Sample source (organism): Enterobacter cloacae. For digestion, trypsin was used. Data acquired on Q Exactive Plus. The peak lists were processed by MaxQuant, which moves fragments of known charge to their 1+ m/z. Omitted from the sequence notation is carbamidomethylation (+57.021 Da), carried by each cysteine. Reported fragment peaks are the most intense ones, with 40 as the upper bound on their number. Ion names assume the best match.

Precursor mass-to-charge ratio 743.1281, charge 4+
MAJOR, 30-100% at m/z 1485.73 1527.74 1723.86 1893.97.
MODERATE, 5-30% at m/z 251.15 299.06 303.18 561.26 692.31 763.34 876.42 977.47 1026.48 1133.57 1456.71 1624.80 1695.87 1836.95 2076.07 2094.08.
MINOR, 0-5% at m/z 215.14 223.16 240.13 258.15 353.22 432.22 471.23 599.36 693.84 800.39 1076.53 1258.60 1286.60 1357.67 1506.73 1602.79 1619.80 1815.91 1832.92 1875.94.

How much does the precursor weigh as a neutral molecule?
Multiplying (m/z − 1.00728) by 4 gives a neutral mass of 2968.483 Da.

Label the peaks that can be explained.
303.18 [y_2] | 432.22 [y_3] | 561.26 [y_4] | 692.31 [y_5] | 763.34 [y_6] | 876.42 [y_7] | 977.47 [y_8] | 1133.57 [y_10] | 251.15 [b_2] | 1026.48 [b_8] | 1286.60 [b_10] | 1456.71 [b_12] | 1527.74 [b_13] | 1624.80 [b_14] | 1723.86 [b_15] | 1836.95 [b_16] | 1893.97 [b_17] | 2094.08 [b_19] | 1875.94 [b_17-H2O] | 2076.07 [b_19-H2O] | 223.16 [a_2] | 1258.60 [a_10] | 1695.87 [a_15] | 215.14 [int TL] | 240.13 [int AAP] | 258.15 [int GVT]

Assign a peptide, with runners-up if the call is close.
HLEFFNTHPYVAAPVLGVTLAMEEQR
ID confidence: almost certain